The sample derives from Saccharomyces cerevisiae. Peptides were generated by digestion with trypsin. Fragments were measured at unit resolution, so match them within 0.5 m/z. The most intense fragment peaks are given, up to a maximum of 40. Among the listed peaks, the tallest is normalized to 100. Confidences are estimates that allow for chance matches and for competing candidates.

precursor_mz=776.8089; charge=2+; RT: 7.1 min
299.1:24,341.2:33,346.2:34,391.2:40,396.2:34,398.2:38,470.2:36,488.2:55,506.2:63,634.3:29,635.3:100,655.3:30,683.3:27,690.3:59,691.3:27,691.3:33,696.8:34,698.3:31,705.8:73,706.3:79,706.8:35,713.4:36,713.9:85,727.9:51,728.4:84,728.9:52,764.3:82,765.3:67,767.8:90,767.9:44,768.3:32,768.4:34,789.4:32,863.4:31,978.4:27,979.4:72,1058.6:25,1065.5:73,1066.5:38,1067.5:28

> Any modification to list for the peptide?
No, none to report.

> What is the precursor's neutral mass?
From (m/z − 1.00728) × 2 we get 1551.603 Da.

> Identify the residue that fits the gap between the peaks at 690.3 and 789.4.
They sit 99.1 apart, and that matches valine (V) (residue mass 99.1).

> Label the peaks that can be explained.
391.2 = y3; 506.2 = y4; 635.3 = y5; 764.3 = y6; 863.4 = y7; 978.4 = y8; 1065.5 = y9; 705.8 = y12^2; 488.2 = b5; 690.3 = b7; 789.4 = b8; 341.2 = b4-H2O; 470.2 = b5-H2O; 767.8 = parent-H2O^2; 691.3 = b7+i; 1066.5 = y9+i

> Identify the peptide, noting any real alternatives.
AASEESDVEEDEDK (0.99)

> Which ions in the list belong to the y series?
y3, y4, y5, y6, y7, y8, y9 and y12.

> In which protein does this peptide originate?
Ribosome biogenesis protein ERB1 (ERB1, Q04660), residues 18 to 31.

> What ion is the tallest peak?
m/z 635.3, ion y5, the last 5 residues (EDEDK), charge 1+.